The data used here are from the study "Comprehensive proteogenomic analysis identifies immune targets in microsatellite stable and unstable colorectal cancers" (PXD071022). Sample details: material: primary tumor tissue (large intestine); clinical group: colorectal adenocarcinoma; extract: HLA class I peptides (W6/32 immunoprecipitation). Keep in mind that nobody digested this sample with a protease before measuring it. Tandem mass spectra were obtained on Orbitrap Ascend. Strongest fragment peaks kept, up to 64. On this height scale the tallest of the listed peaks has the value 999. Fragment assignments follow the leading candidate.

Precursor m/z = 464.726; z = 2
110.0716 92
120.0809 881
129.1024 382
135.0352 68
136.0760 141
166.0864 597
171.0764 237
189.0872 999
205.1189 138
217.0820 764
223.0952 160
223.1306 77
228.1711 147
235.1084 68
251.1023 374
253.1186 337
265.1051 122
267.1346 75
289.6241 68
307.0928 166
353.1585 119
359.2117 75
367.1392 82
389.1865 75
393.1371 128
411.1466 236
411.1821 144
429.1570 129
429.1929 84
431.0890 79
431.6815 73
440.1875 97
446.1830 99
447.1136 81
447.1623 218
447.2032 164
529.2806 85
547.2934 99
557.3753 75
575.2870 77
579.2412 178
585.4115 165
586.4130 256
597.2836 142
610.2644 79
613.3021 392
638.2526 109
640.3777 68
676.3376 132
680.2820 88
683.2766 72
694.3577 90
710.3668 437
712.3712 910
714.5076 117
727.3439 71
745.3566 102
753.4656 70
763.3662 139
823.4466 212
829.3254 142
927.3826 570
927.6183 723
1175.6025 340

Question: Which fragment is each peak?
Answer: 166.0864 is y1 +F, 253.1186 is y2 +S, 613.3021 is y5 +KMT, 712.3712 is y6 +V, 217.0820 is b2 +SE, 575.2870 is b5 +VKM, 676.3376 is b6 +T, 763.3662 is b7 +S, 235.1084 is y2-H2O, 694.3577 is y6-H2O, 745.3566 is b7-H2O, 189.0872 is a2, 547.2934 is a5, 228.1711 is internal VK, 359.2117 is internal VKM, 120.0809 is F immonium

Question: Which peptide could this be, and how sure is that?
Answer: SEVKMTSF, firm

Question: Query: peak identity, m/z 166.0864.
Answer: The annotation at m/z 166.0864 is y1, which stands for the last residue (F), charge 1+.

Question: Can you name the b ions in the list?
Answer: b2, b5, b6 and b7.

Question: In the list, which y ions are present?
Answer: y1, y2, y5 and y6.

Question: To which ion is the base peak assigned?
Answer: mz=189.0872; ion=a2; description=the first 2 residues (SE), charge 1+, minus CO